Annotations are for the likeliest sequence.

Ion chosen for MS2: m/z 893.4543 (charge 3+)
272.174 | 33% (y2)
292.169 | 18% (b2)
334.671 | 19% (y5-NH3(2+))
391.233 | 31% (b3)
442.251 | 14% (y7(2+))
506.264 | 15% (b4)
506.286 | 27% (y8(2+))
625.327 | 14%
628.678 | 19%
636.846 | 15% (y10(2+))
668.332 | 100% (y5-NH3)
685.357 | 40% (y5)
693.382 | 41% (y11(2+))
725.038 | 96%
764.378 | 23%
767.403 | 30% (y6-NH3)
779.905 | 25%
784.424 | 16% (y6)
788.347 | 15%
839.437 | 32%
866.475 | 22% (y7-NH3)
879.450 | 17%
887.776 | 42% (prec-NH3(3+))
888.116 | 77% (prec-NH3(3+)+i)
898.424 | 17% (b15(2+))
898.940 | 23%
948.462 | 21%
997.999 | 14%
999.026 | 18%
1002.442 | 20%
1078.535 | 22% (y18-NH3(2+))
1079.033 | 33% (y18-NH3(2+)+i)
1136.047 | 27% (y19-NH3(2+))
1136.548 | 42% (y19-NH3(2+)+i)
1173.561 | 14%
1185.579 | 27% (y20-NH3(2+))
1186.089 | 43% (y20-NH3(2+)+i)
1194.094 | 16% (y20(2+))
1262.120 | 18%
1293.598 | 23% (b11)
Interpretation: YKVDC[Carbamidomethyl]EAVRGDIFNQVVPRC[Carbamidomethyl]PR
How sure: very likely, 90%
Molecular formula: C115H184N36O34S2
Error: +7.2 ppm
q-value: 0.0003
Taxon: Homo sapiens
Observed mass: 2677.341 Da

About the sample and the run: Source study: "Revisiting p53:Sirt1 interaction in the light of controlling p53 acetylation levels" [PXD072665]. The biological source of the sample is Homo sapiens. Recorded for this sample: material: recombinant Sirt1; treatment: DSBU cross-linking; extract: AspN and trypsin digest. Digestion: trypsin.